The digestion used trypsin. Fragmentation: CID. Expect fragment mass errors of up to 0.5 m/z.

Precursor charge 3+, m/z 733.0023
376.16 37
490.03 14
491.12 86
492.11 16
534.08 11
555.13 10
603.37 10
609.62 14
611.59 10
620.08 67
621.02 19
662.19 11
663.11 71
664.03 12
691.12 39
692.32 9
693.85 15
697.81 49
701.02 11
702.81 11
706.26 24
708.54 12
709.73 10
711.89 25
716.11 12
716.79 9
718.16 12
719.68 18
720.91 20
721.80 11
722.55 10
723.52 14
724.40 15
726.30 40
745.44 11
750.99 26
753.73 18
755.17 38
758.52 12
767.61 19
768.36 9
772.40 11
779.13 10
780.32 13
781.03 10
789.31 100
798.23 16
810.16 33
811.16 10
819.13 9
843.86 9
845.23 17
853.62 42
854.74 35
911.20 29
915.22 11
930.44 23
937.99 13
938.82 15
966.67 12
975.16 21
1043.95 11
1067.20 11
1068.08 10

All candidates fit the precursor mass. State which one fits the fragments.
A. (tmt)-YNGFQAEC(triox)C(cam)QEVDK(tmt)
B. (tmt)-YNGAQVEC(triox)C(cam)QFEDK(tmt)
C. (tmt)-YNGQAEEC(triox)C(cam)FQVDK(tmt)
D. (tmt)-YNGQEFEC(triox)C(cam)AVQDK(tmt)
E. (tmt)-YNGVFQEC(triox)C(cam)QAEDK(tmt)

Answer: E

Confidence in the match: 90%
Marked peaks: 376.16 (y1); 490.03 (b2-NH3 or y6^2+); 491.12 (y2); 492.11 (y2 13C); 534.08 (b7^2+); 609.62 (b8^2+); 620.08 (y3); 621.02 (y3 13C); 663.11 (b4); 664.03 (b4 13C); 691.12 (y4); 753.73 (b10^2+); 767.61 (y10^2+); 789.31 (b11^2+); 810.16 (b5); 811.16 (b5 13C); 819.13 (y5); 853.62 (b12^2+); 911.20 (b13^2+)